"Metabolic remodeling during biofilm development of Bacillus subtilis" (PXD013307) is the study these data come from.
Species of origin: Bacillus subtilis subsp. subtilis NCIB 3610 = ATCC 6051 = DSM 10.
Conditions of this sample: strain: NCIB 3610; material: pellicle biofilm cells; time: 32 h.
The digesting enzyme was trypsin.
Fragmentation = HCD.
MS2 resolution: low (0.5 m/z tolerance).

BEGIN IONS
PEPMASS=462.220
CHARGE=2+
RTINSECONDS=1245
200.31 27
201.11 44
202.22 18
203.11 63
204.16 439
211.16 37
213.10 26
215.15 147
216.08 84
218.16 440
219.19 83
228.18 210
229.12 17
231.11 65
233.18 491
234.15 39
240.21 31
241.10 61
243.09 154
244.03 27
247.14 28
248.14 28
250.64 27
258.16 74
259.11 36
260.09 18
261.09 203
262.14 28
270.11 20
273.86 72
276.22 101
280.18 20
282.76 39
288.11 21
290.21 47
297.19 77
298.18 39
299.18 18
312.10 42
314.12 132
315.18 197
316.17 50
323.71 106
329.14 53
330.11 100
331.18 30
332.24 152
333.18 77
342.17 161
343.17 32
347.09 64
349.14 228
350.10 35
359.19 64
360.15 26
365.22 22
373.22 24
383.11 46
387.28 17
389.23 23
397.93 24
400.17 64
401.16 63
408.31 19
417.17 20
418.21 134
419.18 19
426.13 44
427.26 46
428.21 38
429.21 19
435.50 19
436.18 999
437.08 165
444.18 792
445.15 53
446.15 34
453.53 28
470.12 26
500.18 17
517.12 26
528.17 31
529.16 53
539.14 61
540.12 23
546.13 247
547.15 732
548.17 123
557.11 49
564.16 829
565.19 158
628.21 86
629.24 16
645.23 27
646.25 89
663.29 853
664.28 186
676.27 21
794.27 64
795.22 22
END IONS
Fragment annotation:
218.16,y2+ +AK
349.14,y3+ +M
436.18,y4+ +S
564.16,y5+ +Q
663.29,y6+ +V
794.27,y7+ +M
261.09,b2+ +EM
201.11,y2-NH3+
418.21,y4-H2O+
646.25,y6-NH3+
243.09,b2-H2O+
342.17,b3-H2O+
470.12,b4-H2O+
233.18,a2+
332.24,y6++ or a3+
350.10,y3+ iso1
437.08,y4+ iso1
565.19,y5+ iso1
664.28,y6+ iso1
795.22,y7+ iso1
Suggested sequence: EMVQSMAK (0.99)
PTMs: none; Calculated monoisotopic mass: 922.4252 Da; Matched intensity: 48%; Bond coverage: 6 of 7; Source protein: Bifunctional malic/malolactic enzyme (ytsJ, O34962); Taxon: Bacillus subtilis; Measured neutral mass: 922.425 Da; Order taken from the database: A7-K8